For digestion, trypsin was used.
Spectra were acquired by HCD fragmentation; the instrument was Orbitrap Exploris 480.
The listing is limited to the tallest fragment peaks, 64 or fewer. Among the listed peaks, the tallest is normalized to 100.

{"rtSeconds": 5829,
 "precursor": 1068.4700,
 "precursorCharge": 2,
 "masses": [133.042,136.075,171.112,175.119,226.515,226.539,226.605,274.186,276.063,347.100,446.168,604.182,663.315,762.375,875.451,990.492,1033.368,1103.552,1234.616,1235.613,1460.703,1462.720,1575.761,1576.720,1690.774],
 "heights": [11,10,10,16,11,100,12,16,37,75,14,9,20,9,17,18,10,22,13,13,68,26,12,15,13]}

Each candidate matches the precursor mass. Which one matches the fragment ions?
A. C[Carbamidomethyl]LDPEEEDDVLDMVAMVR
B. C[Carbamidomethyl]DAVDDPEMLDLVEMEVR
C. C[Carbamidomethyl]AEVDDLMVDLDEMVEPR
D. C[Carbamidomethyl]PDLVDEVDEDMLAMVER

The answer is B, C[Carbamidomethyl]DAVDDPEMLDLVEMEVR. Matched b and y ions stand at 2 for A, 14 for B, 1 for C and 1 for D.

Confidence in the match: very strong
Ion assignments: y1 175.119 | y2 274.186 | y5 663.315 | y6 762.375 | y7 875.451 | y8 990.492 | y10 1234.616 | y12 1460.703 | y13 1575.761 | y14 1690.774 | b2 276.063 | b3 347.100 | b4 446.168 | b9 1033.368 | a1 133.042 | internal AV 171.112 | y10 iso1 1235.613